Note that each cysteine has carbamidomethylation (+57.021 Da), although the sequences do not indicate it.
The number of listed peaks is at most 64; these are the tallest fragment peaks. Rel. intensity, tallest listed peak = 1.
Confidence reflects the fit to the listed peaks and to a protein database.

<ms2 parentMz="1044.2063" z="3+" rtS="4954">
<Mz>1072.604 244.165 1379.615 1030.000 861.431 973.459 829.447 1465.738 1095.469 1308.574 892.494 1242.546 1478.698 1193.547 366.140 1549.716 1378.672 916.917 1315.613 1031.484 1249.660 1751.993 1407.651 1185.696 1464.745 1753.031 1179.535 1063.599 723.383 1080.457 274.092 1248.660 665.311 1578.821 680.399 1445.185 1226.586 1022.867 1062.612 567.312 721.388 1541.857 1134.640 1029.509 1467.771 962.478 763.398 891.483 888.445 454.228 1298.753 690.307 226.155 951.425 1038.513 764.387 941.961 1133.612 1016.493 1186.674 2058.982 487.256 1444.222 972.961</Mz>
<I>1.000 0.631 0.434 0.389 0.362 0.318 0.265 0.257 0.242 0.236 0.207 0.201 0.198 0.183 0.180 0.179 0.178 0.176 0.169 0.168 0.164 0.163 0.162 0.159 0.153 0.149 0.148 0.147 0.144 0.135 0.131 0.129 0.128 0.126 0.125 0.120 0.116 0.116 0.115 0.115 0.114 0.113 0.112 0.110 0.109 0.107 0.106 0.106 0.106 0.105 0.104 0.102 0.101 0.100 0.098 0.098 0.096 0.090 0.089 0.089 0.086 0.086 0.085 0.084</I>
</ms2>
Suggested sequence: FRVVSM(+15.99)DEN(+0.98)FHPLNELIPLVYIQDPK 0.85; alternatively something else 0.15
Theoretical neutral mass: 3129.5845 Da
Precursor error: +4.0 ppm
Intensity explained: 46%
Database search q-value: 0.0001
Protein match: Alpha-2-macroglobulin (A2M, P01023)
Location: 146-171
Taxon: Homo sapiens
Observed mass: 3129.597 Da
Stretches of unproven order: F1-N9, P12-L13, N14-E15, P18-V20, Y21-D24, P25-K26
Marked peaks:
226.155: y2-H2O+
244.165: y2+
454.228: internal PLNE
567.312: internal PLNEL
680.399: internal PLNELI
690.307: b11++
763.398: y6+
916.917: b15++
973.459: b16++
1022.867: precursor-CH4SO+++
1030.000: b17++
1031.484: b9-CH4SO+
1072.604: y9+
1095.469: b9+
1185.696: y10+
1242.546: b10+
1315.613: b11-CH4SO+
1379.615: b11+
1444.222: b24++
1541.857: y13+
1751.993: y15+
2058.982: b17+

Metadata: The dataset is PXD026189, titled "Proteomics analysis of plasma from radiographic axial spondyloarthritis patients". Biological source: Homo sapiens. Recorded for this sample: material: depleted plasma; treatment: adalimumab; clinical group: axial spondyloarthritis, non-responder. Proteins were subjected to digestion with trypsin. Measurements were performed with Q Exactive HF as the instrument.